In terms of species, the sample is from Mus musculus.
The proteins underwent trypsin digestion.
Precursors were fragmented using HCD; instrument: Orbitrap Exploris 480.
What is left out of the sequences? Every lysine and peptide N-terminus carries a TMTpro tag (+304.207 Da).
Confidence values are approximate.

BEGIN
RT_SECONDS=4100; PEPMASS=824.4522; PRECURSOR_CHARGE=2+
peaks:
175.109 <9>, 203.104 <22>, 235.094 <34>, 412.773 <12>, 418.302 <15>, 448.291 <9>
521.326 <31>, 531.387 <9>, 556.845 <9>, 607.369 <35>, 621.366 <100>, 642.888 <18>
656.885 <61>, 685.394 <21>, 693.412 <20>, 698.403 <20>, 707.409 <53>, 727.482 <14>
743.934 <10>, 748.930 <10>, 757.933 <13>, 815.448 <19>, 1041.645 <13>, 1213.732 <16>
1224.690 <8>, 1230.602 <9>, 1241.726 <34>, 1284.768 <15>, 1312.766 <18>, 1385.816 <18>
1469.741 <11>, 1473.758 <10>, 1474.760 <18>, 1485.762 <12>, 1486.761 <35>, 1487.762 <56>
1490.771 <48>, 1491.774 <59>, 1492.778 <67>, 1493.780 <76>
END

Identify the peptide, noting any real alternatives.
LIRGPAEAEATTD [confident]

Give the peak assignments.
int(TT-CO) = 175.109; int(TT) = 203.104; y_2+ = 235.094; b_1+ = 418.302; b_6-NH3++ = 448.291; b_7++ = 521.326; b_2+ = 531.387; b_8++ = 556.845; b_9++ = 621.366; b_10++ = 656.885; b_11-H2O++ = 698.403; b_11++ = 707.409; b_4-NH3+ = 727.482; b_12-H2O++ = 748.930; b_12++ = 757.933; precursor-H2O++ = 815.448; b_7+ = 1041.645; a_9+ = 1213.732; b_9-NH3+ = 1224.690; y_12+ = 1230.602; b_9+ = 1241.726; a_10+ = 1284.768; b_10+ = 1312.766

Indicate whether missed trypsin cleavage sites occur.
Total missed: 1 (after R3).

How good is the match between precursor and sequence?
With a calculated m/z of 824.4473, the error comes to +6.0 ppm.

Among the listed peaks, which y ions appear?
y2 and y12.